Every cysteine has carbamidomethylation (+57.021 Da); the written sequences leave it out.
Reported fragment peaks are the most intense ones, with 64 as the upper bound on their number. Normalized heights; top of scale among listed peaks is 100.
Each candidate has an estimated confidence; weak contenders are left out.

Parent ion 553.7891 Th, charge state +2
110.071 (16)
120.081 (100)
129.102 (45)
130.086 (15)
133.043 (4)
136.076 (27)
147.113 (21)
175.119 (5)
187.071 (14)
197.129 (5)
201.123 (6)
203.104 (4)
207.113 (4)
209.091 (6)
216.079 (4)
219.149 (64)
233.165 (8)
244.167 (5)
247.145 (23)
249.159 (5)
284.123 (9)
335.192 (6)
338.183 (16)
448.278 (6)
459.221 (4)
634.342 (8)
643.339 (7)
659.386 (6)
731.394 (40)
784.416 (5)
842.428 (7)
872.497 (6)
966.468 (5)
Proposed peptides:
- FVEPGELTSK | 99%
Modifications: none
Formula: C50H79N11O17
Monoisotopic mass: 1105.5655 Da
Bond coverage: 6 of 9
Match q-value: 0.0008
Protein: 3-isopropylmalate dehydratase (LOC101250813, A0A3Q7GXH5)
Location: 128-137
Protein's organism: Solanum lycopersicum
Observed mass: 1105.564 Da
Order not shown by the fragments: F1-V2, G5-E6, T8-S9
Assignments:
mz,ion
120.08,imm. F
129.10,y1-H2O
130.09,y1-NH3
147.11,y1
187.07,internal GE
219.15,a2
247.15,b2
284.12,internal EPG
335.19,y3
448.28,y4
634.34,y6
731.39,y7
842.43,y8-H2O

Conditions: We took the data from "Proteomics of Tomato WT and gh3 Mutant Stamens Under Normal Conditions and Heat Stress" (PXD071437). Derived from Solanum lycopersicum. Conditions of this sample: strain: Micro-Tom; material: stamens from 10 mm floral buds. Digestion of the proteins employed trypsin. The measurements were made on Q Exactive.